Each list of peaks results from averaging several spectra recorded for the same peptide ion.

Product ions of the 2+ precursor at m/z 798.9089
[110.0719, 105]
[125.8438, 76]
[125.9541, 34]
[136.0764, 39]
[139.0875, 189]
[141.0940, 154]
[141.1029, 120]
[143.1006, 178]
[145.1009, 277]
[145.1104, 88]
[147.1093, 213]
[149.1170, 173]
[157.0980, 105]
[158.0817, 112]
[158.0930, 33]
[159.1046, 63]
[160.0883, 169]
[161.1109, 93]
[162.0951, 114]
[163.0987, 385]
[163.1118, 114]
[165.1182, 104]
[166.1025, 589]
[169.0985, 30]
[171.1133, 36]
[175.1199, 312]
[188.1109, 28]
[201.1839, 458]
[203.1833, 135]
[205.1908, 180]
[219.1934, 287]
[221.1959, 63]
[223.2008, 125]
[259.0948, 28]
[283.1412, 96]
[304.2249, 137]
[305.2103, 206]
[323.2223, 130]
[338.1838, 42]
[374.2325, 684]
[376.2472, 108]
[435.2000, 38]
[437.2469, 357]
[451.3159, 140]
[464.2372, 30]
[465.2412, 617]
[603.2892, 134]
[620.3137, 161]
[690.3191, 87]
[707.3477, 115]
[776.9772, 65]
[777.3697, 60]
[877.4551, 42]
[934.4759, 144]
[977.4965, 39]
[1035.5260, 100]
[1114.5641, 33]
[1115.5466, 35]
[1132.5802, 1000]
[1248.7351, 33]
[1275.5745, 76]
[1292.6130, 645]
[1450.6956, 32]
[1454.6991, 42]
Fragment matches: Y immonium at 136.0764, y1-NH3 at 158.0930, y1 at 175.1199, PAN internal at 283.1412, intact tag at 305.2103, y2 at 338.1838, y3-NH3 at 435.2000, a1 at 437.2469, b1 at 465.2412, y5-NH3 at 603.2892, y5 at 620.3137, y6-NH3 at 690.3191, y6 at 707.3477, y8 at 877.4551, y9 at 934.4759, b7 at 977.4965, y10 at 1035.5260, y11-H2O at 1114.5641, y11-NH3 at 1115.5466, y11 at 1132.5802
Sequences that fit:
1) [iTRAQ8plex]-C[Carbamidomethyl]PTGGISPANYR (almost certain, 99%)
Intensity explained: 34%
Bond coverage: 8 of 11
Source protein: KHG/KDPG aldolase (eda, P0A955)
Residues: 159-170
Organism: Escherichia coli

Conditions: The sample was sourced from Escherichia coli. Fragmentation mode: HCD.